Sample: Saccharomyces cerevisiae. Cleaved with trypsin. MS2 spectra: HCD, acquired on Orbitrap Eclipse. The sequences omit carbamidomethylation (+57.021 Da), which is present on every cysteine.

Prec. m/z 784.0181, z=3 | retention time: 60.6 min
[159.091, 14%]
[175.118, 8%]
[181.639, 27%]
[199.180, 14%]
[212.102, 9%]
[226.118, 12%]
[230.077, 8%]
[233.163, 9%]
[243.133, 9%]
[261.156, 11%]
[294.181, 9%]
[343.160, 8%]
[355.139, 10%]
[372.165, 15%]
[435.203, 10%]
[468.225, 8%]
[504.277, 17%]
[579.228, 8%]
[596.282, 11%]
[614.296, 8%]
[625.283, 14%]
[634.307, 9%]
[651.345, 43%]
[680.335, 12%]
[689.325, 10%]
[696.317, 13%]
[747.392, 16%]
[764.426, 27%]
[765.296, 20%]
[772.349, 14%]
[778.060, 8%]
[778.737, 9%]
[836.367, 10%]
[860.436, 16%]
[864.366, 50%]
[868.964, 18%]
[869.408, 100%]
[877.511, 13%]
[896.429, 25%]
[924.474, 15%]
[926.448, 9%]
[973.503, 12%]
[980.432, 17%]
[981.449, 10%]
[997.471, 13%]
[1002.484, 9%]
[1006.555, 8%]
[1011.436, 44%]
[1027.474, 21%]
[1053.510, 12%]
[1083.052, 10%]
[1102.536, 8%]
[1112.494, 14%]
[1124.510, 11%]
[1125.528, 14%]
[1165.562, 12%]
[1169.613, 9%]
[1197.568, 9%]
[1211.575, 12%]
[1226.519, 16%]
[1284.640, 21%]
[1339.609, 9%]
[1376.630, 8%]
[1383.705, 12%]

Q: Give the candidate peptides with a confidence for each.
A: YHYDWVFLNDQPFSDEFK
Confidence: confident

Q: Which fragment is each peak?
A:
159.091	imm(W)
294.181	y2
343.160	internal-LND
435.203	y7²⁺
579.228	b4
625.283	y5
765.296	b5
772.349	y6
836.367	a6
864.366	b6
869.408	y7
980.432	y8-NH3
997.471	y8
1011.436	b7
1112.494	y9
1124.510	b8
1226.519	y10
1339.609	y11